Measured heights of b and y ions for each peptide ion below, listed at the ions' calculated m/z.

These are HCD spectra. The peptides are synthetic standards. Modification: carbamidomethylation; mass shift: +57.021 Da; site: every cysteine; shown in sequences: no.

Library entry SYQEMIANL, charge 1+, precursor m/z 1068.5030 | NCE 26
379.161 210 b3+
508.204 769 b4+
639.244 999 b5+
752.328 819 b6+
823.365 440 b7+
937.408 130 b8+

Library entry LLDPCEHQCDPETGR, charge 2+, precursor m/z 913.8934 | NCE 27
232.140 10 y2+
333.188 30 y3+
342.202 10 b3+
559.283 400 y5+
674.310 20 y6+
694.770 10 y11++
728.328 20 b6+
743.296 999 y12++
800.809 170 y13++
834.341 40 y7+
857.351 20 y14++
865.387 30 b7+
962.400 50 y8+
993.446 30 b8+
1099.458 60 y9+
1153.476 10 b9+
1228.501 20 y10+
1268.503 190 b10+

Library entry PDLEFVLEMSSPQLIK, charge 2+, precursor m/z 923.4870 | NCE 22
147.113 210 y1+
213.087 30 b2+
260.197 150 y2+
326.171 110 b3+
373.281 90 y3+
455.214 300 b4+
598.392 390 y5+
602.282 350 b5+
685.424 589 y6+
701.350 679 b6+
772.456 519 y7+
814.435 460 b7+
903.497 500 y8+
943.477 400 b8+
1032.539 689 y9+
1074.518 390 b9+
1145.623 999 y10+
1161.550 370 b10+
1244.692 380 y11+
1248.582 180 b11+
1391.760 280 y12+
1473.693 80 b13+
1520.803 110 y13+
1586.777 100 b14+
1699.861 230 b15+